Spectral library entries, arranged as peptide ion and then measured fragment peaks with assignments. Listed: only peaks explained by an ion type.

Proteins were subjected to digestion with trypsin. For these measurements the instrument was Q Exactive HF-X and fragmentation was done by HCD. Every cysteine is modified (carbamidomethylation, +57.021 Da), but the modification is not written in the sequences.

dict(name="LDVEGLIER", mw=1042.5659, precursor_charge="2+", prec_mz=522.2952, m_z=[815.479, 587.361, 716.404, 229.121, 930.501, 201.126, 175.121, 417.252, 530.340, 698.395, 304.165], abundance=[999, 440, 369, 260, 215, 181, 82, 67, 45, 33, 26], ion=["y(7)", "y(5)", "y(6)", "b(2)", "y(8)", "a(2)", "y(1)", "y(3)", "y(4)", "y(6)-H2O", "y(2)"])
Confidence in the match: 90%

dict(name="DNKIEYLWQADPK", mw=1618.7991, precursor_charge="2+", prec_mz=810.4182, m_z=[244.169, 129.104, 1149.572, 471.263, 1262.659, 744.379, 1020.526, 1376.666, 147.115, 358.178, 226.158, 341.150, 801.911, 501.217, 600.310, 453.251, 857.461, 695.879, 340.166, 430.237, 558.294, 359.199, 130.088, 876.453, 763.372, 243.147, 406.203, 1062.537, 1261.624, 1359.632, 230.080, 859.439], abundance=[999, 599, 326, 259, 203, 168, 168, 167, 146, 134, 105, 97, 93, 89, 86, 85, 84, 65, 65, 60, 59, 54, 53, 52, 51, 45, 44, 44, 43, 42, 41, 26], ion=["y(2)", "y(1)-H2O", "y(9)", "b(4)", "y(10)", "y(6)", "y(8)", "b(11)", "y(1)", "b(3)", "y(2)-H2O", "b(3)-NH3", "p-NH3++", "int. WQAD", "b(5)", "b(4)-H2O", "y(7)", "y(11)++", "b(3)-H2O", "y(4)", "y(5)", "y(3)", "y(1)-NH3", "b(7)", "b(6)", "int. NK", "int. IEY", "b(8)", "b(10)", "b(11)-NH3", "b(2)", "b(7)-NH3"])
Confidence in the match: 99%